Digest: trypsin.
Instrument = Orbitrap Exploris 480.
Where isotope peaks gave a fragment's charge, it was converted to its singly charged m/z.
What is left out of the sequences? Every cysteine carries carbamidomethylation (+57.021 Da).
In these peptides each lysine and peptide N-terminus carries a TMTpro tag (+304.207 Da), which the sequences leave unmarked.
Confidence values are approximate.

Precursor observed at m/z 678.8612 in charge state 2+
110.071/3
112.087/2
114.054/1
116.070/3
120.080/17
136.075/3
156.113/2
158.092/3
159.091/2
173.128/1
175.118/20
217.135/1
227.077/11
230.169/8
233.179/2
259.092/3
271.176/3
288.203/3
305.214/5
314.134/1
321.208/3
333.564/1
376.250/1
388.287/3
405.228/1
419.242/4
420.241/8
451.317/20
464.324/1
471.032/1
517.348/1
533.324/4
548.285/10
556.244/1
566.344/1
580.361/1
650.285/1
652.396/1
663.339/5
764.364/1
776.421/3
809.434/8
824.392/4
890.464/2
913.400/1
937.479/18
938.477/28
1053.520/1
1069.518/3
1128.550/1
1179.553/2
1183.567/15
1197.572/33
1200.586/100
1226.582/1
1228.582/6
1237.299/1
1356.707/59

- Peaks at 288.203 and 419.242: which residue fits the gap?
  Gap 131.039: methionine (M), residue mass 131.040.

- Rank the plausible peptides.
  DLFEEMIR
Probability: 99%

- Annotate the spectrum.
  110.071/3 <?>
112.087/2 <Imm-R-NH3>
114.054/1 <?>
116.070/3 <?>
120.080/17 <Imm-F>
136.075/3 <?>
156.113/2 <?>
158.092/3 <y1-NH3+>
159.091/2 <?>
173.128/1 <?>
175.118/20 <y1+>
217.135/1 <?>
227.077/11 <?>
230.169/8 <?>
233.179/2 <?>
259.092/3 <?>
271.176/3 <y2-NH3+>
288.203/3 <y2+>
305.214/5 <whole tag>
314.134/1 <?>
321.208/3 <?>
333.564/1 <?>
376.250/1 <?>
388.287/3 <?>
405.228/1 <?>
419.242/4 <y3+>
420.241/8 <b1+>
451.317/20 <?>
464.324/1 <?>
471.032/1 <?>
517.348/1 <?>
533.324/4 <b2+>
548.285/10 <y4+>
556.244/1 <?>
566.344/1 <?>
580.361/1 <?>
650.285/1 <?>
652.396/1 <a3+>
663.339/5 <?>
764.364/1 <?>
776.421/3 <?>
809.434/8 <b4+>
824.392/4 <y6+>
890.464/2 <?>
913.400/1 <?>
937.479/18 <y7+>
938.477/28 <b5+>
1053.520/1 <?>
1069.518/3 <b6+>
1128.550/1 <?>
1179.553/2 <?>
1183.567/15 <?>
1197.572/33 <?>
1200.586/100 <?>
1226.582/1 <?>
1228.582/6 <?>
1237.299/1 <?>
1356.707/59 <precursor+>